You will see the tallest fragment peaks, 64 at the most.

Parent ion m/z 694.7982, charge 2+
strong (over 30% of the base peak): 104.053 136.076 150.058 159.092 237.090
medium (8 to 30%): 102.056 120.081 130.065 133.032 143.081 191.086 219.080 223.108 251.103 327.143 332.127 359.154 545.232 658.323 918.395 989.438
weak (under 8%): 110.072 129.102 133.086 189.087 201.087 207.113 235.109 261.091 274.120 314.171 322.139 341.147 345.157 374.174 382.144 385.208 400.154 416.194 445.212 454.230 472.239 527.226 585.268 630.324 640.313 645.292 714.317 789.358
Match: WSAAEIMEAYSM, probability 99%
Calculated mass: 1387.5788 Da | Error: +2.2 ppm | Share of listed intensity explained: 85% | Bond coverage: 10 of 11 | Specificity: one end was not made by the enzyme
Fragment assignments:
150.058  y1
237.090  y2
400.154  y3
274.120  b2
345.157  b3
416.194  b4
545.232  b5
658.323  b6
789.358  b7
918.395  b8
989.438  b9
219.080  y2-H2O
382.144  y3-H2O
327.143  b3-H2O
527.226  b5-H2O
640.313  b6-H2O
630.324  a6
143.081  AA internal
201.087  AE internal
207.113  AY-CO internal
223.108  YS-CO internal
235.109  AY internal
251.103  YS internal
261.091  ME internal
314.171  AEI internal
322.139  AYS internal
332.127  MEA internal
359.154  SAAE internal
374.174  EIM internal
385.208  AAEI internal
445.212  AEIM internal
102.056  immonium E
104.053  immonium M
136.076  immonium Y
159.092  immonium W

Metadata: organism=Mus musculus. Conditions of this sample: material: brain. enzyme=trypsin. What were the spectra measured on? Q Exactive.